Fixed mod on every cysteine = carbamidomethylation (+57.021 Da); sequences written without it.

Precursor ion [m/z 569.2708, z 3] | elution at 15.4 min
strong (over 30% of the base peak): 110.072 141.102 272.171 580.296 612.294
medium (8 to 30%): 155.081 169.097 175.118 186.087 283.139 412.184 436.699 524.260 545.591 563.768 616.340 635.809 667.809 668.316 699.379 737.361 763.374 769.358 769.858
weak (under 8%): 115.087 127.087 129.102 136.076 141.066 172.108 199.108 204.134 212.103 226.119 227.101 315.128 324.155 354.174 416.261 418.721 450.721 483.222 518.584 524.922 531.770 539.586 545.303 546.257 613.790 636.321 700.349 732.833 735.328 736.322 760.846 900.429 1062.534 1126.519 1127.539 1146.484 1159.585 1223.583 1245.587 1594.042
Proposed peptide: APGQEPPEHM(ox)AELQR 99%
PTMs: oxidation on M10; Chemical formula: C71H112N22O25S; Monoisotopic mass: 1704.7890 Da; Mass error: +0.9 ppm; Cleavages seen: 12 of 14; Protein's organism: Homo sapiens; Order taken from the database: P7-E8, L13-Q14
Matched peaks:
mz,ion
110.072,Imm-H
127.087,int PG-CO
141.102,a2
155.081,int PG
169.097,b2
175.118,y1
186.087,int GQ
199.108,int EP-CO
226.119,b3
227.101,int EP
283.139,int PGQ
315.128,int GQE
324.155,int EPP
354.174,b4
412.184,int PGQE
416.261,y3
418.721,y7-CH4SO^2
450.721,y7^2
483.222,b5
531.770,y9-CH4SO^2
545.303,y4
545.591,y14^3
563.768,y9^2
580.296,y10-CH4SO^2
612.294,y10^2
616.340,y5
667.809,y11-H2O^2
668.316,y11-H2O^2 iso1
699.379,y6-CH4SO
737.361,y13-CH4SO^2
760.846,y13-NH3^2
763.374,y6
769.358,y13^2
769.858,y13^2 iso1
900.429,y7
1062.534,y9-CH4SO
1126.519,y9
1159.585,y10-CH4SO
1223.583,y10

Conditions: Organism(s): Homo sapiens. Spectra were acquired by HCD fragmentation.